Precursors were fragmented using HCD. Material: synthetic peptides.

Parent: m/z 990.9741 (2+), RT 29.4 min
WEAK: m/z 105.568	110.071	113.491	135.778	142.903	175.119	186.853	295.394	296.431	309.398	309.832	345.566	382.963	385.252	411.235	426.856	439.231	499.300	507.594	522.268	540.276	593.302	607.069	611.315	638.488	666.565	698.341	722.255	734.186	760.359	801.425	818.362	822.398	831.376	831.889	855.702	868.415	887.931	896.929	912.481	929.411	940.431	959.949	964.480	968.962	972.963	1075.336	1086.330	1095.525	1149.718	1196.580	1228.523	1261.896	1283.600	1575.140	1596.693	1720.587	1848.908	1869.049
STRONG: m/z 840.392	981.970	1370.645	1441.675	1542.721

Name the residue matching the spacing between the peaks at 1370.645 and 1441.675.
Here the gap is 71.030, a match for alanine (A) with its residue mass of 71.037.

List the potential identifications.
TSLHTASSTMYSNTNPLR
Probability: 99%
Other possibilities: none found

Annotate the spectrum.
175.119 y1 +R, 385.252 y3 +PL, 499.300 y4 +N, 801.425 y7 +SNT, 964.480 y8 +Y, 1095.525 y9 +M, 1196.580 y10 +T, 1283.600 y11 +S, 1370.645 y12 +S, 1441.675 y13 +A, 1542.721 y14 +T, 840.392 y15^2 +H, 896.929 y16^2 +L, 439.231 b4, 540.276 b5 +T, 611.315 b6 +A, 698.341 b7 +S, 1596.693 b15, 831.376 y15-H2O^2, 831.889 y15-NH3^2, 887.931 y16-H2O^2, 522.268 b5-H2O, 593.302 b6-H2O, 868.415 b9-H2O, 411.235 a4, 981.970 precursor-H2O^2, 110.071 imm H

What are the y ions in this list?
y1, y3, y4, y7, y8, y9, y10, y11, y12, y13, y14, y15 and y16.